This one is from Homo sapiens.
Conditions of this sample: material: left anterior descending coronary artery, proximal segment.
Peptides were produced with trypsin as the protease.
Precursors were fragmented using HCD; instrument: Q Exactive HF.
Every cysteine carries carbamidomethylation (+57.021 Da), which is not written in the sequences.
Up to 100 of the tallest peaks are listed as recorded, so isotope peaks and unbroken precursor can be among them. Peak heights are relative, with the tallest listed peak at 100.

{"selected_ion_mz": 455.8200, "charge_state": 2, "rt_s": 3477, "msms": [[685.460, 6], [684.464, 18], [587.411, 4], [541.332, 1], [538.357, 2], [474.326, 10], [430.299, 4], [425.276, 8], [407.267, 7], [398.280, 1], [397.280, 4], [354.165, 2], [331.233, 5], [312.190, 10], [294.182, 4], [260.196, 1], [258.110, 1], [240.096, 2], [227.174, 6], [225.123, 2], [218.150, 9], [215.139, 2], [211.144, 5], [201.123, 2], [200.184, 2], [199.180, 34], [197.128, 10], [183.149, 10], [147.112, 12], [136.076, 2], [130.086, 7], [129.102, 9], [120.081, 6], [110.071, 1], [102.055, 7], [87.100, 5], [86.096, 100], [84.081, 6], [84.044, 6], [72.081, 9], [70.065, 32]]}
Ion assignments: 147.112 -> y1 +K | 260.196 -> y2 +I | 474.326 -> y4 +TI | 587.411 -> y5 +I | 684.464 -> y6 +P | 227.174 -> b2 +LI | 538.357 -> b5 +PIT | 129.102 -> y1-H2O | 130.086 -> y1-NH3 | 199.180 -> a2 | 183.149 -> internal IP-CO | 197.128 -> internal IT-H2O | 211.144 -> internal IP | 215.139 -> internal IT | 294.182 -> internal PIT-H2O | 312.190 -> internal PIT | 425.276 -> internal IPIT | 70.065 -> P immonium | 84.081 -> K-NH3 immonium | 86.096 -> L/I immonium | 87.100 -> L/I immonium 13C | 200.184 -> a2 13C
Peptide matches:
1. LIPITIIK (0.99)
Modified residues: none; Monoisotopic mass: 909.6263 Da; Error: -0.9 ppm; Matched intensity: 79%; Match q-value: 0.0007; Protein's organism: Homo sapiens; Measured neutral mass: 909.625 Da; Stretches of unproven order: none